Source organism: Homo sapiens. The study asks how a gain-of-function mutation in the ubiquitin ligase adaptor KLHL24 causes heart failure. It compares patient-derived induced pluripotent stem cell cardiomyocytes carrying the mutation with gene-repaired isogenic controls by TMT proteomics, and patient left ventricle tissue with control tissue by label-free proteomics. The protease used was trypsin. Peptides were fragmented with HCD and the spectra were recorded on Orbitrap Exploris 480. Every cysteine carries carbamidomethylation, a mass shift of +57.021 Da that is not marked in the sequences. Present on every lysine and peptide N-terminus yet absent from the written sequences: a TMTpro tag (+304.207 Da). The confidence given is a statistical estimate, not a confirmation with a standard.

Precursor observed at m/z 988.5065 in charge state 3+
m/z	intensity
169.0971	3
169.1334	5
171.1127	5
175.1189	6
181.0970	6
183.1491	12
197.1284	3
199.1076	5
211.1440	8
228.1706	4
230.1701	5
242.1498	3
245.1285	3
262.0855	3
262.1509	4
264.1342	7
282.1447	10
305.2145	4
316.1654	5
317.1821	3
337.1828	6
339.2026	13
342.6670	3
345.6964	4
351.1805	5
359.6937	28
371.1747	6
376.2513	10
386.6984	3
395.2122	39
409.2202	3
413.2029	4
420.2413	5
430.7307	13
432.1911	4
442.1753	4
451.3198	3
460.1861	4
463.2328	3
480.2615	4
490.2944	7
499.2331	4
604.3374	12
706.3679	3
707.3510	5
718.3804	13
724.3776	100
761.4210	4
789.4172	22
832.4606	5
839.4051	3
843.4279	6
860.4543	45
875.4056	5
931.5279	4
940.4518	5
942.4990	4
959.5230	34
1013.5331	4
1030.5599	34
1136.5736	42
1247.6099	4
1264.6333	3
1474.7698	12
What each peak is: 169.0971: int(AP), 169.1334: int(PV-CO), 171.1127: int(AV), 175.1189: y1, 181.0970: int(PT-H2O), 183.1491: int(PL-CO), 197.1284: int(PV), 199.1076: int(PT), 211.1440: int(PL), 242.1498: int(LQ), 245.1285: int(PF), 262.0855: int(TC), 262.1509: y2, 305.2145: cleaved tag, 316.1654: int(PFA), 339.2026: int(PLQ), 371.1747: int(CPL), 376.2513: b1, 409.2202: y3, 413.2029: int(PVTD), 460.1861: int(PTTC), 463.2328: y4-NH3, 480.2615: y4, 490.2944: b2, 499.2331: int(CPLQ), 604.3374: b3, 706.3679: y6-H2O, 707.3510: y6-NH3, 718.3804: b4, 724.3776: y6, 761.4210: a5, 789.4172: b5, 832.4606: a6, 839.4051: y7, 843.4279: b6-NH3, 860.4543: b6, 931.5279: a7, 940.4518: y8, 942.4990: b7-NH3, 959.5230: b7, 1013.5331: b8-NH3, 1030.5599: b8, 1136.5736: y10, 1247.6099: y11-NH3, 1264.6333: y11, 1474.7698: y13
Best hit: ANNNAAVAPTTCPLQPVTDPFAFSR [very high, 99%]
Modified residues: only the fixed ones
Precursor error: +1.5 ppm
Cleavages seen: 18 of 24
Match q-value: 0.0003
Source protein: Protein transport protein Sec16A (SEC16A, O15027)
Taxon: Homo sapiens
Observed mass: 2962.498 Da